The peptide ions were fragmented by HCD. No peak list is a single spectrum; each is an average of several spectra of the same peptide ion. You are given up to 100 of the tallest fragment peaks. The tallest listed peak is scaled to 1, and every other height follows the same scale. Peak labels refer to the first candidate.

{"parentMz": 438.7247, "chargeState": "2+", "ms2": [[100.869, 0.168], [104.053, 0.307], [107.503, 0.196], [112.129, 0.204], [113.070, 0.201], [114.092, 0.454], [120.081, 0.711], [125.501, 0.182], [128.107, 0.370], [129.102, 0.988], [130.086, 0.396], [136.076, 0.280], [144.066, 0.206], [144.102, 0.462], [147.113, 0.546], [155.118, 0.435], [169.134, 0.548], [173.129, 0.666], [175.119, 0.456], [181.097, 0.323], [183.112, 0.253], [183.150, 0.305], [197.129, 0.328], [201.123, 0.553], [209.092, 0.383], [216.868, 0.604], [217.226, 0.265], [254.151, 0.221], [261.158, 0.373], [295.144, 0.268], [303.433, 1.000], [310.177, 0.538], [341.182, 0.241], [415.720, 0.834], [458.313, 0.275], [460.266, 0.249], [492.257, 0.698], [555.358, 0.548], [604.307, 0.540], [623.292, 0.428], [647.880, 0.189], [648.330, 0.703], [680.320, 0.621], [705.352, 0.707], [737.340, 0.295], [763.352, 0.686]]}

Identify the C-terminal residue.
That is lysine (K).

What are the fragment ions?
y1 (147.113), y3 (261.158), y7 (648.330), y8 (763.352), y1-H2O (129.102), y1-NH3 (130.086), a2 (201.123)

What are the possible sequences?
IDSQTAGGK
Match probability: 99%

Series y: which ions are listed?
y1, y3, y7 and y8.

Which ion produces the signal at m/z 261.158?
The peak at m/z 261.158 comes from y3, that is, the last 3 residues (GGK), charge 1+.

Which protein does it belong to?
Glycerate 3-kinase (glxK, P77364), residues 295 to 303.